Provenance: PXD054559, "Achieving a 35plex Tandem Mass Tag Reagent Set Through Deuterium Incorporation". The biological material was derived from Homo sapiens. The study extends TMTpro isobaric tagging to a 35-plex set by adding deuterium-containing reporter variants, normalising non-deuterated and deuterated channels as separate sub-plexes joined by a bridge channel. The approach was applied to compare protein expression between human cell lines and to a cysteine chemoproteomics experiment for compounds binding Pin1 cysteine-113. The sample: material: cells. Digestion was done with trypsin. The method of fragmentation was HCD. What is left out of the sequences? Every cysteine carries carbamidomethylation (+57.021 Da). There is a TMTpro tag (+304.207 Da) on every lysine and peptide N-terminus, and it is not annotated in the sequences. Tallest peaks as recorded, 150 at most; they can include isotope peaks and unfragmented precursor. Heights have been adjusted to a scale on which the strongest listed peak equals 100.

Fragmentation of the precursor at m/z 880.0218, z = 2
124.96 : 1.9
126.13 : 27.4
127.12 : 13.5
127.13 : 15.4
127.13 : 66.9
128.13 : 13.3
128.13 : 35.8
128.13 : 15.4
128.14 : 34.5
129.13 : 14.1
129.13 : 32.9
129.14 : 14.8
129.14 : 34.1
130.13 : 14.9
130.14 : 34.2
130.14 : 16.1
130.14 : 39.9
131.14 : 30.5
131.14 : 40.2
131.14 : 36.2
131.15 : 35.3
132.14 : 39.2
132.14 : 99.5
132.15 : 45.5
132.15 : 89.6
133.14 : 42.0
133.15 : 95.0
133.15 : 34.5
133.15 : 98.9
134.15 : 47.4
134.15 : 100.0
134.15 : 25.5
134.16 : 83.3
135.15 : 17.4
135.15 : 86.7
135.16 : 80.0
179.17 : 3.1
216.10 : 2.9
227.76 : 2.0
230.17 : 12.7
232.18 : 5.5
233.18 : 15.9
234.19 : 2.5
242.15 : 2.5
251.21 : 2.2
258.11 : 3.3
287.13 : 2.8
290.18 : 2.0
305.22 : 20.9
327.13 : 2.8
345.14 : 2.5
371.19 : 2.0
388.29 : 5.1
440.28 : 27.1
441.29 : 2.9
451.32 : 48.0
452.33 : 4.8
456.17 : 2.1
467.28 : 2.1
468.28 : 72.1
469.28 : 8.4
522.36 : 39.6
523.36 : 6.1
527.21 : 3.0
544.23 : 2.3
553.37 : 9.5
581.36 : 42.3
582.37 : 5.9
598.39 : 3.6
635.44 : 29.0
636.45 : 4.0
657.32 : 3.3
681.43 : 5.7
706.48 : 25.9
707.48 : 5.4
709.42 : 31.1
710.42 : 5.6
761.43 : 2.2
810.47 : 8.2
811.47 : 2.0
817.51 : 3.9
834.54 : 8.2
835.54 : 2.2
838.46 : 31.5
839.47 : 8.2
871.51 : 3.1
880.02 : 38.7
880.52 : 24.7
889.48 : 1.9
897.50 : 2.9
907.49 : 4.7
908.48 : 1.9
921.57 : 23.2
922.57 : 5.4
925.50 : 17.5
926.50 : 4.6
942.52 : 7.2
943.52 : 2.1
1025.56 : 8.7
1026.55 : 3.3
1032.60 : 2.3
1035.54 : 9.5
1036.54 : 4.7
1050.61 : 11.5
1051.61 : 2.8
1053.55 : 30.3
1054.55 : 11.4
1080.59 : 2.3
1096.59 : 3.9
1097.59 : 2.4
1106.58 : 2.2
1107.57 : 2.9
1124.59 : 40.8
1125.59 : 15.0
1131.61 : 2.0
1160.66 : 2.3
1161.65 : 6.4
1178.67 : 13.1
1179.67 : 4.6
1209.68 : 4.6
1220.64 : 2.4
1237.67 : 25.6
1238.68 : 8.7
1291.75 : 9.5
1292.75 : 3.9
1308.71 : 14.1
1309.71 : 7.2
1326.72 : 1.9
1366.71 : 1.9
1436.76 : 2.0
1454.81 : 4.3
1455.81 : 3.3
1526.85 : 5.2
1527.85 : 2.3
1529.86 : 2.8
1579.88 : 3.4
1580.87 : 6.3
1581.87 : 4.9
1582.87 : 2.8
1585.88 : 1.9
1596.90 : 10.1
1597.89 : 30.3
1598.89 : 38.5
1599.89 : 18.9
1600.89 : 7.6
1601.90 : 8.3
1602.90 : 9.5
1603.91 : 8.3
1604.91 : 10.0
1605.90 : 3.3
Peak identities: 451.32 is y1 | 522.36 is y2 | 635.44 is y3 | 706.48 is y4 | 834.54 is y5 | 921.57 is y6 | 1050.61 is y7 | 1178.67 is y8 | 1291.75 is y9 | 468.28 is b1 | 581.36 is b2 | 709.42 is b3 | 838.46 is b4 | 925.50 is b5 | 1053.55 is b6 | 1124.59 is b7 | 1237.67 is b8 | 1308.71 is b9 | 817.51 is y5-NH3 | 1032.60 is y7-H2O | 1160.66 is y8-H2O | 1161.65 is y8-NH3 | 907.49 is b5-H2O | 1035.54 is b6-H2O | 1106.58 is b7-H2O | 1107.57 is b7-NH3 | 1220.64 is b8-NH3 | 440.28 is a1 | 553.37 is a2 | 681.43 is a3 | 810.47 is a4 | 897.50 is a5 | 1025.56 is a6 | 1096.59 is a7 | 1209.68 is a8 | 871.51 is precursor-NH3++ | 880.02 is precursor++ | 216.10 is int SQ | 242.15 is int IQ | 258.11 is int QE | 287.13 is int SQA | 327.13 is int QES-H2O | 345.14 is int QES | 371.19 is int IQE | 305.22 is intact tag | 126.13 is reporter ion | 127.12 is reporter ion | 127.13 is reporter ion | 127.13 is reporter ion | 128.13 is reporter ion | 128.13 is reporter ion | 128.13 is reporter ion | 128.14 is reporter ion | 129.13 is reporter ion | 129.13 is reporter ion | 129.14 is reporter ion | 129.14 is reporter ion | 130.13 is reporter ion | 130.14 is reporter ion | 130.14 is reporter ion | 130.14 is reporter ion | 131.14 is reporter ion | 131.14 is reporter ion | 131.14 is reporter ion | 131.15 is reporter ion | 132.14 is reporter ion | 132.14 is reporter ion | 132.15 is reporter ion | 132.15 is reporter ion | 133.14 is reporter ion | 133.15 is reporter ion | 133.15 is reporter ion | 133.15 is reporter ion | 134.15 is reporter ion | 134.15 is reporter ion | 134.15 is reporter ion | 134.16 is reporter ion | 135.15 is reporter ion | 135.15 is reporter ion | 135.16 is reporter ion | 441.29 is a1 M+1 | 452.33 is y1 M+1 | 469.28 is b1 M+1 | 523.36 is y2 M+1 | 582.37 is b2 M+1 | 636.45 is y3 M+1 | 707.48 is y4 M+1 | 710.42 is b3 M+1 | 811.47 is a4 M+1 | 835.54 is y5 M+1 | 839.47 is b4 M+1 | 880.52 is precursor++ M+1 | 908.48 is b5-H2O M+1 | 922.57 is y6 M+1 | 926.50 is b5 M+1 | 1036.54 is b6-H2O M+1 | 1051.61 is y7 M+1 | 1054.55 is b6 M+1 | 1097.59 is a7 M+1 | 1125.59 is b7 M+1 | 1179.67 is y8 M+1 | 1238.68 is b8 M+1 | 1292.75 is y9 M+1 | 1309.71 is b9 M+1
Proposed peptides:
1. YIQESQALAK, probability 90%
Elemental formula: C67[13C]14H133N15[15N]4O23 | Precursor error: +6.7 ppm | Intensity explained: 90% | Cleavages seen: 9 of 9 | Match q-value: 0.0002 | Protein: Alpha-fetoprotein (AFP, P02771) | Protein positions: 404-413